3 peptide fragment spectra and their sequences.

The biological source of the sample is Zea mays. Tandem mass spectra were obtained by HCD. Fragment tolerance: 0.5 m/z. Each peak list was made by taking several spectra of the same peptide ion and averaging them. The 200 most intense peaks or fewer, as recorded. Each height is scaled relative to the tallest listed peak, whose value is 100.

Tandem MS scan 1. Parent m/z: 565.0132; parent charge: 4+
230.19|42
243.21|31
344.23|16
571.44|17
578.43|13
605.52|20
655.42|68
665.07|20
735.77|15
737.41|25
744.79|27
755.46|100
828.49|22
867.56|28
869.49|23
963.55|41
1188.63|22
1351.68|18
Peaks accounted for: y7 (755.46) | y11 (1188.63) | y12 +Y (1351.68) | y13^2+ +H (744.79) | y18^3+ (665.07) | y7-H2O (737.41) | y13-H2O^2+ (735.77) | b11-H2O^2+ (605.52) | a6 or y15-H2O^3+ (578.43)
Sequence: YTGGQVYHYASFQTPTHGDK [0.90]
Mods: none; Molecular formula: C102H141N27O32; Backbone bonds with an ion: 5 of 19

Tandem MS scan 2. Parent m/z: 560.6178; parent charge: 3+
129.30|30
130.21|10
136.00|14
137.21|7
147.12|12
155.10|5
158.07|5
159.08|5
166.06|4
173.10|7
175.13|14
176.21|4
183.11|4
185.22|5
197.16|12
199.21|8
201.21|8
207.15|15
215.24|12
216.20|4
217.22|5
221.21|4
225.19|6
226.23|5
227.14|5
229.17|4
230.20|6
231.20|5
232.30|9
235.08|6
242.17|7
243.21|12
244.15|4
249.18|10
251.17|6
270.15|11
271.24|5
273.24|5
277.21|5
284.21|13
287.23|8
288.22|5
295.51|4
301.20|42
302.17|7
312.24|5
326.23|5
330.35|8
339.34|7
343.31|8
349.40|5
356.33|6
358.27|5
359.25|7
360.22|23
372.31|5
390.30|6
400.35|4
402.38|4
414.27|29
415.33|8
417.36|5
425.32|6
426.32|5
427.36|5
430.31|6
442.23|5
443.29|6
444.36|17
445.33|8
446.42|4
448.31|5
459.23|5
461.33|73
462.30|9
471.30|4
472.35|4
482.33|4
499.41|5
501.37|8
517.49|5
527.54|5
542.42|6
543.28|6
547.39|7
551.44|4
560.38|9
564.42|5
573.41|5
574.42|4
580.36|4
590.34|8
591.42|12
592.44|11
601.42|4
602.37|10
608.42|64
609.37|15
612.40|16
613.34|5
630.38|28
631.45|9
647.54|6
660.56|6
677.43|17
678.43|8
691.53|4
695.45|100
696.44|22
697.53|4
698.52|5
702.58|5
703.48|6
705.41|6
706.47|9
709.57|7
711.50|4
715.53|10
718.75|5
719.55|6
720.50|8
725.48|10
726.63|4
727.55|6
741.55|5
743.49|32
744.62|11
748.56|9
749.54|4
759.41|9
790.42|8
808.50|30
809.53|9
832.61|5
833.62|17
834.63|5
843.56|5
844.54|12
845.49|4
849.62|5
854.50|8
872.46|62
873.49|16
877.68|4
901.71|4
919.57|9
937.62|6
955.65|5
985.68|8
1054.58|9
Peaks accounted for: y1 +R (175.13) | y2 +G (232.30) | y3 +Q (360.22) | y4 +T (461.33) | y5 +F (608.42) | y6 +S (695.45) | y7 +L (808.50) | y8 +E (937.62) | b2 +YH (301.20) | b3 +I (414.27) | b4 +S (501.37) | b5 +E (630.38) | b6 +L (743.49) | b7 +E (872.46) | y6-H2O (677.43) | y8-H2O (919.57) | b5-H2O (612.40) | b9-H2O (1054.58) | a2 (273.24) | a5 (602.37) | b3 isotope (415.33) | y4 isotope (462.30) | y5 isotope (609.37) | b5-H2O isotope (613.34) | b5 isotope (631.45) | y6-H2O isotope (678.43) | y6 isotope (696.44) | b6 isotope (744.62) | y7 isotope (809.53) | b7 isotope (873.49)
Sequence: YHISELELSFTQGR [0.99]
Mods: none; Molecular formula: C75H114N20O24; Backbone bonds with an ion: 12 of 13

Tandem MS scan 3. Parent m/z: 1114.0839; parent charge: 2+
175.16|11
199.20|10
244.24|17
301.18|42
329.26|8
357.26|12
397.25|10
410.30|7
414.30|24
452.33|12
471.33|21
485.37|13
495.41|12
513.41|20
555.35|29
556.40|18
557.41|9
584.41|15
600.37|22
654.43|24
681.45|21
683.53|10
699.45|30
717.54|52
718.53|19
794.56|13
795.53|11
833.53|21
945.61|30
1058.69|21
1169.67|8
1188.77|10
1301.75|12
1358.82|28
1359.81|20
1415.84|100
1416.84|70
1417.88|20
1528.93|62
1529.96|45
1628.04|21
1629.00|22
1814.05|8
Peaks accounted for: y6 (717.54) | y8 +ID (945.61) | y9 +L (1058.69) | y11 +NE (1301.75) | y12 +G (1358.82) | y13 +G (1415.84) | y14 +L (1528.93) | y15 +V (1628.04) | y17 +GE (1814.05) | b2 +WG (244.24) | b3 +G (301.18) | b4 +L (414.30) | b5 +G (471.33) | b6 +E (600.37) | b7 +V (699.45) | b12 (1169.67) | y4-NH3 (485.37) | b4-NH3 (397.25) | b7-H2O (681.45) | b8-H2O (794.56) | y6 isotope (718.53) | y12 isotope (1359.81) | y13 isotope (1416.84) | y14 isotope (1529.96) | y15 isotope (1629.00)
Sequence: WGGLGEVLGGNELIDSQLEIK [0.99]
Mods: none; Molecular formula: C99H159N25O33; Backbone bonds with an ion: 12 of 20